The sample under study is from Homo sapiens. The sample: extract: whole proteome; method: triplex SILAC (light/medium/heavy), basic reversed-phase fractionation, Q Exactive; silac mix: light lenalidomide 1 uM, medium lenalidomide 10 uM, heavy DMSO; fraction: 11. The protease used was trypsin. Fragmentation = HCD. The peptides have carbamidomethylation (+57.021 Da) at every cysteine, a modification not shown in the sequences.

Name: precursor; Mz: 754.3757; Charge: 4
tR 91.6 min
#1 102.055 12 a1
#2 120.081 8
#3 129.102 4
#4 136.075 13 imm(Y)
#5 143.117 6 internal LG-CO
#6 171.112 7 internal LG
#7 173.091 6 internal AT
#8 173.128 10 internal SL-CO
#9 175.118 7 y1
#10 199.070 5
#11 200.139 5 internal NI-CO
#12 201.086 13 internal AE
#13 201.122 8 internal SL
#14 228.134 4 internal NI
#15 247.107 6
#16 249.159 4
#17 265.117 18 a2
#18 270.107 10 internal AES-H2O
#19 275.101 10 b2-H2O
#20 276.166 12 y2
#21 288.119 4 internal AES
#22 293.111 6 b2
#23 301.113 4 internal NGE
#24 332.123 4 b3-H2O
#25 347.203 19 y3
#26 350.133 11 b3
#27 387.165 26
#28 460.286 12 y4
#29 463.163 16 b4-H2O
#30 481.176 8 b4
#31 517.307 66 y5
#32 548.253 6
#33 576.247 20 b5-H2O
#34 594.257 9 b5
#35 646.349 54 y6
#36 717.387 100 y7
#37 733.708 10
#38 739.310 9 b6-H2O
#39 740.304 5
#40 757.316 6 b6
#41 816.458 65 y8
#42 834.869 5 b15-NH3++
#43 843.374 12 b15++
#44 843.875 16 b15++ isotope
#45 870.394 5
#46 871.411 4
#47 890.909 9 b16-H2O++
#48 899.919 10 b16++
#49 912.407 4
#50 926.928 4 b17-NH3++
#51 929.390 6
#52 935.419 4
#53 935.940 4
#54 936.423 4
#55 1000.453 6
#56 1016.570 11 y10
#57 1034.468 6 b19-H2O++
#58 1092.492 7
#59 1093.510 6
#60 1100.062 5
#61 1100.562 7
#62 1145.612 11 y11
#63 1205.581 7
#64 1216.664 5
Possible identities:
1. EYGMIYLGKDTNGENIAESLVAEGLATR (confident, 99%)
Modified residues: none
Calculated monoisotopic mass: 3013.4703 Da
Mass error: +1.1 ppm
Cleavages seen: 17 of 27
Protein: Staphylococcal nuclease domain-containing protein 1 (SND1, Q7KZF4)
Location: 108-135
Precursor neutral mass: 3013.474 Da
Order not fixed by the main ion series: E1-Y2, L7-N15, S19-L20